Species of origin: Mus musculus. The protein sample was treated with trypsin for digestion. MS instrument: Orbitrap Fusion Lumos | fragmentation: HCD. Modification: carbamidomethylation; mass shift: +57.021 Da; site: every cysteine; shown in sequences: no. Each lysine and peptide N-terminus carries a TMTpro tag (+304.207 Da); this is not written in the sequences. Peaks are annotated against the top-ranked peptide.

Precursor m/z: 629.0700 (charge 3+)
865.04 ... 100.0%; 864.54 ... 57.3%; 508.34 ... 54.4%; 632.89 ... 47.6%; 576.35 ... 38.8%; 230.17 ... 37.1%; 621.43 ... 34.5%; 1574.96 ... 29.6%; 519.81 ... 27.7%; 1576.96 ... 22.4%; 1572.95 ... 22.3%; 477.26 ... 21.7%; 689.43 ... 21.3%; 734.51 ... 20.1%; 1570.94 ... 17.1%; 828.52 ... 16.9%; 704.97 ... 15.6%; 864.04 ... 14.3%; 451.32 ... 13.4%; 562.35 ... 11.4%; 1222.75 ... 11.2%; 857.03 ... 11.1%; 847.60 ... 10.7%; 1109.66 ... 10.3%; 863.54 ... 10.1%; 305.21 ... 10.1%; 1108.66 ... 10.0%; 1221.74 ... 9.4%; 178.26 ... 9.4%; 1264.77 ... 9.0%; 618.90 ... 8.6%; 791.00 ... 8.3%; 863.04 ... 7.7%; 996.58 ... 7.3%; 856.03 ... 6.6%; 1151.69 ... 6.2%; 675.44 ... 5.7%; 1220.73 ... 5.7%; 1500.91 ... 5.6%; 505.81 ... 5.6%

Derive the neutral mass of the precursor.
Using (m/z − 1.00728) × 3, the mass is 1884.188 Da.

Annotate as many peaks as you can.
whole tag: 305.21
y1: 451.32
b2: 477.26
y2: 508.34
b4 2+: 519.81
internal KE: 562.35
b5 2+: 576.35
y3: 621.43
b6 2+: 632.89
internal KEL: 675.44
b7 2+: 689.43
y7 2+: 704.97
y4: 734.51
y5: 847.60
b5: 1151.69
b6: 1264.77

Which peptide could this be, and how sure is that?
GDKELLIGK [0.99]

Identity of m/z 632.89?
At m/z 632.89 the ion is b6 2+, which denotes the first 6 residues (GDKELL), charge 2+.